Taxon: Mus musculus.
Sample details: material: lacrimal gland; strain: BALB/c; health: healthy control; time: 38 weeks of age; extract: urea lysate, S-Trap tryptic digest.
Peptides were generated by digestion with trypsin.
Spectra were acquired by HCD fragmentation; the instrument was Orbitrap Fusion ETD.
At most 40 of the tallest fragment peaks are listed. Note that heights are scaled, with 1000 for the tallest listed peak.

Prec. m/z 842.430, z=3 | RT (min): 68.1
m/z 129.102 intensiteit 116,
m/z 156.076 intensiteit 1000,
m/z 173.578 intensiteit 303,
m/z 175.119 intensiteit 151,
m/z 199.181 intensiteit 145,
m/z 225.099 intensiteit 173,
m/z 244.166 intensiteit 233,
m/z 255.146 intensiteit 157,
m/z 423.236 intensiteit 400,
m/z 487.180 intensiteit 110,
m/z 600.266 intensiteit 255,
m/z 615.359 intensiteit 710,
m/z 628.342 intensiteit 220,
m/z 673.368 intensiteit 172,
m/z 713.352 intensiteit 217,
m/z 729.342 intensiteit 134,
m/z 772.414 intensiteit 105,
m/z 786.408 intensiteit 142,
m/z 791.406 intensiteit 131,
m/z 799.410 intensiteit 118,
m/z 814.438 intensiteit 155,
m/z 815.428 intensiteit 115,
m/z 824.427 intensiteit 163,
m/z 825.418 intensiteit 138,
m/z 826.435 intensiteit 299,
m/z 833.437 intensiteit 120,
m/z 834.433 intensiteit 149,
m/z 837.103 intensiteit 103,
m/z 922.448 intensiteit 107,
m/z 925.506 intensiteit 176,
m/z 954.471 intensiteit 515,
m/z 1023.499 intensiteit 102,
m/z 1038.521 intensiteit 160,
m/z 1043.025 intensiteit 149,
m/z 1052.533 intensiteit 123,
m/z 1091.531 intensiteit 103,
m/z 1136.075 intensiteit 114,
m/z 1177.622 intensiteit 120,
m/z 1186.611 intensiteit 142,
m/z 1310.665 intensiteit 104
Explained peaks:
156.08: y1 +H
255.15: y2 +V
423.24: y4 +PA
954.47: y9
1091.53: y10 +H
600.27: b5
713.35: b6 +L
826.44: b7 +L
925.51: b8 +V
786.41: b14++
1136.08: b21++
1043.03: b19-H2O++
199.18: a2
225.10: internal SH
487.18: internal LSHC[Methylthio]
Candidate peptides:
1. LLSHC[Methylthio]LLVTLASHHPADFTPAVH, high, 90%
Calculated monoisotopic mass: 2524.2719 Da | Share of listed intensity explained: 49% | Cleavages seen: 9 of 22 | Precursor neutral mass: 2524.268 Da